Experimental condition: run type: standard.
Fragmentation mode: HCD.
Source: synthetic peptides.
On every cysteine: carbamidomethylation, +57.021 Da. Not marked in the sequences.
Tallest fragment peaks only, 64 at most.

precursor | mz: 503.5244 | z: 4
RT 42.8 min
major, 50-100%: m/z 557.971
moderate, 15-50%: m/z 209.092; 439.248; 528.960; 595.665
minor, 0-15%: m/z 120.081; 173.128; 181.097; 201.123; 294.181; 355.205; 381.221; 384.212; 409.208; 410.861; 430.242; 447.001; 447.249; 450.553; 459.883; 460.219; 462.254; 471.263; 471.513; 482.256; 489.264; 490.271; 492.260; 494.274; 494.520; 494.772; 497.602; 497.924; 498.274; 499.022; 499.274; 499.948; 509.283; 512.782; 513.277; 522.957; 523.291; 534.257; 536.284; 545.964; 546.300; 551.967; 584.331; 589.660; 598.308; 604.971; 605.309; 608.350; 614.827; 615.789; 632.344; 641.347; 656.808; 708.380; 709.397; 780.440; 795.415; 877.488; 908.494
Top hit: EPLSSLRGFFPATVQPHK (very high)
Modifications: none
Chemical formula: C93H143N25O25
Monoisotopic mass: 2010.0687 Da
Precursor mass error: -0.1 ppm
Matched intensity: 70%
Bonds covered: 14 of 17
Ions assigned:
immonium F 120.081
internal-LS-28 173.128
internal-LS 201.123
b2-18 209.092
y6^2 355.205
y3 381.221
b4-18 409.208
y8-18^2 430.242
y8^2 439.248
y16^4 447.001
y16^4 iso1 447.249
y12^3 462.254
y17^4 471.263
y17^4 iso1 471.513
y4-17 492.260
parent-18^4 499.022
parent-18^4 iso1 499.274
y13^3 499.948
y4 509.283
y9^2 512.782
y14^3 528.960
y15^3 557.971
y16^3 595.665
y5 608.350
y11^2 614.827
y6 709.397
y7 780.440
y8 877.488